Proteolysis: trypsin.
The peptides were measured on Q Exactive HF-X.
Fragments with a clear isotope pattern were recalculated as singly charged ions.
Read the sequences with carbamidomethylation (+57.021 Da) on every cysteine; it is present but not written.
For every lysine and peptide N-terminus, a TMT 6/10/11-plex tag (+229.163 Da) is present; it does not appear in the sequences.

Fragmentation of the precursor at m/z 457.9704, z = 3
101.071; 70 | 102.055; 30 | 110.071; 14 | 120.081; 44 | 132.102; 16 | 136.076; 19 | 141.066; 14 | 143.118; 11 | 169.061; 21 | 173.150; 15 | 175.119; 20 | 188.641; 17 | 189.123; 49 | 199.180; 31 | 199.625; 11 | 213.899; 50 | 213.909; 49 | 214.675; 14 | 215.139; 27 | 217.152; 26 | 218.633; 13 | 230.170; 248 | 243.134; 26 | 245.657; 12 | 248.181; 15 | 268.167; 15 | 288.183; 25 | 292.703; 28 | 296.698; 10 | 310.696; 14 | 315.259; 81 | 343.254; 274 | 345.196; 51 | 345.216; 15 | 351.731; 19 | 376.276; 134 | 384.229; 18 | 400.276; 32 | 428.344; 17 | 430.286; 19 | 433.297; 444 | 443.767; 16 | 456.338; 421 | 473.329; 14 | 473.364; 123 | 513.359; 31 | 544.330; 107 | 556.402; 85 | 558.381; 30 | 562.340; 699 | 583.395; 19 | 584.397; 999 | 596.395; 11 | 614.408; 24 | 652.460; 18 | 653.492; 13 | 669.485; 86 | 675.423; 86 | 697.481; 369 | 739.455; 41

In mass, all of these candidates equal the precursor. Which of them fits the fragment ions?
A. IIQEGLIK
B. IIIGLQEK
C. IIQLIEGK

Option C, IIQLIEGK. Matched b and y ions by option: 5 for A, 4 for B and 10 for C.

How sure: confident, 99%
Peak assignments:
ion	m/z
y1	376.28
y1^2	188.64
y2	433.30
y2^2	217.15
y3	562.34
y4	675.42
b1	343.25
b2	456.34
b3	584.40
b4	697.48
y3-18	544.33
a1	315.26
a2	428.34
a3	556.40
a4	669.49
internal-IE-28	215.14
internal-IE	243.13
imm. Q	101.07
imm. E	102.06
tag ion	230.17